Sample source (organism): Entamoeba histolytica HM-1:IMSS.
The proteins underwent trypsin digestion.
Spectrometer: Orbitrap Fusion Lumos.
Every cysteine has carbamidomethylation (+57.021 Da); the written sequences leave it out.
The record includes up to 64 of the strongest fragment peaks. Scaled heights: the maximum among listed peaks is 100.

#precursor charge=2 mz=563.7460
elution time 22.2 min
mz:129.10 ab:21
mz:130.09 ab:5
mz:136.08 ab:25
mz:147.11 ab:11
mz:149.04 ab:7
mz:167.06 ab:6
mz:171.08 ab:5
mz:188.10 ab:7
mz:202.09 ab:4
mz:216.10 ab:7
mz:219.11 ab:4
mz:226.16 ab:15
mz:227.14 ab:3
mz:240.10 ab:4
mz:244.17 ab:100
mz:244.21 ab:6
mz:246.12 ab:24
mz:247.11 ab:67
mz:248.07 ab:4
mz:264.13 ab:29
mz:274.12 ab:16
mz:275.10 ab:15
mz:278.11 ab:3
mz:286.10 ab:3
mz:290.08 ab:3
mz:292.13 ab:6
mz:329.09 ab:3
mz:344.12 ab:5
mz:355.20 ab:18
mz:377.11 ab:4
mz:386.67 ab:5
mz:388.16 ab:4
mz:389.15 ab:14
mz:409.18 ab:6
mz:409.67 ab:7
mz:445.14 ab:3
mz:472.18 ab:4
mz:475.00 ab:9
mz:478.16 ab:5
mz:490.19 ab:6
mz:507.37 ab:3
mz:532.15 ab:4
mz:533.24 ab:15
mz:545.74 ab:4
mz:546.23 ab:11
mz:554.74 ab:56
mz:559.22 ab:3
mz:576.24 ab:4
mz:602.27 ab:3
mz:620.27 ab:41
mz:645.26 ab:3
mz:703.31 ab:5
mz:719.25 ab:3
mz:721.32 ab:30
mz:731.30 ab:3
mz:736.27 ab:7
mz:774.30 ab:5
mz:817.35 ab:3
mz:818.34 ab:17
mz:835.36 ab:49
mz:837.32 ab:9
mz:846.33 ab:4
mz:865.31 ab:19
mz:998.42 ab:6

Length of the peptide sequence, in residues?
It contains 9 residues.

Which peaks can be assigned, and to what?
147.11,y1+
244.17,y2+
533.24,y4+
620.27,y5+
721.32,y6+
835.36,y7+
998.42,y8+
292.13,b2+
129.10,y1-H2O+
130.09,y1-NH3+
226.16,y2-H2O+
227.14,y2-NH3+
355.20,y3-H2O+
703.31,y6-H2O+
817.35,y7-H2O+
818.34,y7-NH3+
409.18,y7-H2O++
409.67,y7-NH3++
274.12,b2-H2O+
275.10,b2-NH3+
388.16,b3-H2O+
389.15,b3-NH3+
490.19,b4-NH3+
576.24,b5-H2O+
736.27,b6-H2O+
865.31,b7-H2O+
264.13,a2+
554.74,parent-H2O++
188.10,int. NT-CO
216.10,int. NT
248.07,int. SC
278.11,int. YN
290.08,int. CE
377.11,int. SCE
478.16,int. TSCE
136.08,imm. Y

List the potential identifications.
QYNTSCEPK
Assignment confidence: 99%

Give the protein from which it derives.
Galactose-specific adhesin 170kD subunit (EHI_077500, C4M8N3), residues 465 to 473; the same sequence is also encoded elsewhere (other genes: 1).

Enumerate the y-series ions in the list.
y1, y2, y4, y5, y6, y7 and y8.